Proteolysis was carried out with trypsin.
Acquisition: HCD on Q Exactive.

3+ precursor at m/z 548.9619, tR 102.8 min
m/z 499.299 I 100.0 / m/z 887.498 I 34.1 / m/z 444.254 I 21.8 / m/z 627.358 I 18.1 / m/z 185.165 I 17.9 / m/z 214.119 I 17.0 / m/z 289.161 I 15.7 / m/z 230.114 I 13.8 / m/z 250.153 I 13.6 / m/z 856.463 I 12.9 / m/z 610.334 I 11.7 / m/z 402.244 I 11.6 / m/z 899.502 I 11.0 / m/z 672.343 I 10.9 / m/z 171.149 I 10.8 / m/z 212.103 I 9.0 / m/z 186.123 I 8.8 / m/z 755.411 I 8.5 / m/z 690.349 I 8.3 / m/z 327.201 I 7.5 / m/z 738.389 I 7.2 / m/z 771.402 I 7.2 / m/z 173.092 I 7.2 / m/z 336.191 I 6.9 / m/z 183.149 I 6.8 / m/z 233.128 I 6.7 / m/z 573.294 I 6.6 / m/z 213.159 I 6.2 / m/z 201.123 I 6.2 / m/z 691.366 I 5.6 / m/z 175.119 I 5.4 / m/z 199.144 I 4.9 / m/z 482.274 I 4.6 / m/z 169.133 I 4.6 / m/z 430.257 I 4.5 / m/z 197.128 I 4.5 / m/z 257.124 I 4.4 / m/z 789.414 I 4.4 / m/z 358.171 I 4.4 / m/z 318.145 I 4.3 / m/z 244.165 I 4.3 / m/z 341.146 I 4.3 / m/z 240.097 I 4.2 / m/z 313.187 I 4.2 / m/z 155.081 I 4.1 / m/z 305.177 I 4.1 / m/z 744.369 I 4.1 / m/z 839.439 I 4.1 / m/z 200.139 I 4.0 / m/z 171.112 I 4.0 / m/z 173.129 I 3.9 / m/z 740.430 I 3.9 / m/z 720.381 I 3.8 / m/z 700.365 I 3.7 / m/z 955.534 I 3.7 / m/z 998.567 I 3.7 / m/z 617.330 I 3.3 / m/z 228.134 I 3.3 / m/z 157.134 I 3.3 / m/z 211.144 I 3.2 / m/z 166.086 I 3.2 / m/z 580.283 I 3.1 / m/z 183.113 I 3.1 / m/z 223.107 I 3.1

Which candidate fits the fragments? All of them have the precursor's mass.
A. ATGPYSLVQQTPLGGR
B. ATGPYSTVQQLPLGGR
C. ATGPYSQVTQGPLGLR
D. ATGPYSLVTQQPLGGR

D - ATGPYSLVTQQPLGGR.

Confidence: almost certain
Peak labels: 499.299 -> y5, 627.358 -> y6, 185.165 -> int(LV-CO), 289.161 -> y3, 230.114 -> b3, 250.153 -> y5^2+, 856.463 -> y8, 610.334 -> y6-NH3, 402.244 -> y4, 212.103 -> b3-H2O, 755.411 -> y7, 690.349 -> b7, 738.389 -> y7-NH3, 771.402 -> b8-H2O, 173.092 -> b2, 183.149 -> int(PL-CO), 213.159 -> int(LV), 201.123 -> int(SL), 175.119 -> y1, 482.274 -> y5-NH3, 257.124 -> int(QQ), 789.414 -> b8, 358.171 -> int(TQQ), 318.145 -> int(GPY), 155.081 -> b2-H2O, 839.439 -> y8-NH3, 171.112 -> int(LG), 173.129 -> int(SL-CO), 955.534 -> y9, 228.134 -> int(LGG), 211.144 -> int(PL), 183.113 -> int(SL-H2O)